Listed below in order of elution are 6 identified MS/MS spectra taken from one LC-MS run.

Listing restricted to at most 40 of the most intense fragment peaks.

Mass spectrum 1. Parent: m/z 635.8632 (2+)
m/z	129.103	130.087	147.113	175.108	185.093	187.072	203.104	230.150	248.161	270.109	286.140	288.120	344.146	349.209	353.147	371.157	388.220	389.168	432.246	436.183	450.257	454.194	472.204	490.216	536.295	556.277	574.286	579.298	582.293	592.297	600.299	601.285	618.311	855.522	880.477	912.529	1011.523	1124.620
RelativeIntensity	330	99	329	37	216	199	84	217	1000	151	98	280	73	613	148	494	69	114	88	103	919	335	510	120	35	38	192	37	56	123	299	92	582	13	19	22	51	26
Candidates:
* KTEGPKPAAMIK, 90%
Peak assignments:
129.103,y1-H2O
130.087,y1-NH3
147.113,y1
230.150,b2
855.522,y8
880.477,b9
912.529,y9
1011.523,b10
1124.620,b11

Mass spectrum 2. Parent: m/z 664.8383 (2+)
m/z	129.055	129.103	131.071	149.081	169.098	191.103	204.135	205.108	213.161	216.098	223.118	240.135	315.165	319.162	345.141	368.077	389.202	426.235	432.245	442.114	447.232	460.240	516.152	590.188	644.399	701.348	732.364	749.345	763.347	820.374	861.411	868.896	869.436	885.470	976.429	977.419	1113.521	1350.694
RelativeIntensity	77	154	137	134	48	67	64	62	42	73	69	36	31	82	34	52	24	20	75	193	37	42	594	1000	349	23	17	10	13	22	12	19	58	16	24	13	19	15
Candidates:
* NTEVKEPAPATTA, 90%
Peak assignments:
191.103,y2
216.098,b2
345.141,b3
460.240,y5
701.348,b6
869.436,b8
885.470,y9

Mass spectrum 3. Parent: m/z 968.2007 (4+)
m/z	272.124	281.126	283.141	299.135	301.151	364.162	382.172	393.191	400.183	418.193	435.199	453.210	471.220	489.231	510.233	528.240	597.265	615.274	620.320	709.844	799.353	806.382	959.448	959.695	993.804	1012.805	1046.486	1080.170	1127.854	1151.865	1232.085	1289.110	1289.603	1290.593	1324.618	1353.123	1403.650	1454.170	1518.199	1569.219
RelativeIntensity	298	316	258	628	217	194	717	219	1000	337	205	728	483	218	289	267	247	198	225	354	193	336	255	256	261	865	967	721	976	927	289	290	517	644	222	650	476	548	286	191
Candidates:
* GASTTAGSTTGATTGANAVQSKDETADKNAANNGEQVMSR, 90%
Peak assignments:
299.135,b4-H2O
393.191,y3
400.183,b5-H2O
418.193,b5
471.220,b6-H2O
489.231,b6
528.240,b7-H2O
615.274,b8-H2O
620.320,y5
709.844,y13²⁺
806.382,y7
1046.486,b13-H2O
1127.854,y34³⁺
1232.085,y23²⁺
1289.110,y24²⁺
1289.603,y24²⁺ isotope
1290.593,y12
1324.618,y25²⁺
1353.123,y26²⁺
1403.650,y27²⁺
1454.170,y28²⁺
1518.199,y30²⁺

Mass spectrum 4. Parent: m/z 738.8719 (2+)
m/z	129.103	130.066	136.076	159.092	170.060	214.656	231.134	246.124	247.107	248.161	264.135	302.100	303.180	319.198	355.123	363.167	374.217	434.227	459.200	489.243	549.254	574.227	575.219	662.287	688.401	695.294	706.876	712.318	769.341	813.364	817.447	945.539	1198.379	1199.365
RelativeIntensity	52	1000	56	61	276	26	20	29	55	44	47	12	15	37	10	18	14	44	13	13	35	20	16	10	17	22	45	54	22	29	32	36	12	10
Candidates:
* (ac)-M(ox)DNIKEAEISLR, 90%
Peak assignments:
355.123,b3-CH4SO
688.401,y6
706.876,precursor-CH4SO²⁺
817.447,y7
945.539,y8

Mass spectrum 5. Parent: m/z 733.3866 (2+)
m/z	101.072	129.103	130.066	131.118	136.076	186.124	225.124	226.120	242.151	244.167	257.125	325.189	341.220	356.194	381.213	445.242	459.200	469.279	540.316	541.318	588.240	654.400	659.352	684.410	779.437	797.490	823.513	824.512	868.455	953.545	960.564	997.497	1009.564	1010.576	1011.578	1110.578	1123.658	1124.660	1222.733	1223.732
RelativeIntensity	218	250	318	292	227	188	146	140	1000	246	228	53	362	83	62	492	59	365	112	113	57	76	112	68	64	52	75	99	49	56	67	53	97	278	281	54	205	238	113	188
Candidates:
* GAQVLEFYIPSNK, 90%
Peak assignments:
101.072,a2
129.103,y1-H2O
136.076,imm(Y)
257.125,b3
341.220,int. QVL
356.194,b4
445.242,y4
469.279,b5
540.316,y5-H2O
868.455,y7
997.497,y8
1110.578,y9

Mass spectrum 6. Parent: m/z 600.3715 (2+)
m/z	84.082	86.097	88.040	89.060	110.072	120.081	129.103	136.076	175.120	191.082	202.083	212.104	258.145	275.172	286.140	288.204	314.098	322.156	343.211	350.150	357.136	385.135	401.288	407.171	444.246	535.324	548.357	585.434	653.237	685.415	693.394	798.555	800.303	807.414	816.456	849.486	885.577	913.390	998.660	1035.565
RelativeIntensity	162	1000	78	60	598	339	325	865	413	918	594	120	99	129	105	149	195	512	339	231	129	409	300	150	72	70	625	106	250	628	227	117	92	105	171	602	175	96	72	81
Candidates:
* SNLSNVVLLLK, 90%
Peak assignments:
84.082,imm(K-NH3)
86.097,imm(L/I)
129.103,y1-H2O
202.083,b2
585.434,y5
885.577,y8
998.660,y9

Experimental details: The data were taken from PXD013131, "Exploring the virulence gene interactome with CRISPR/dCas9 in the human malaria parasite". Sample: Plasmodium falciparum 3D7. Sample details: strain: 3D7. The protease here was trypsin. Instrument: Q Exactive HF-X; fragmentation: HCD.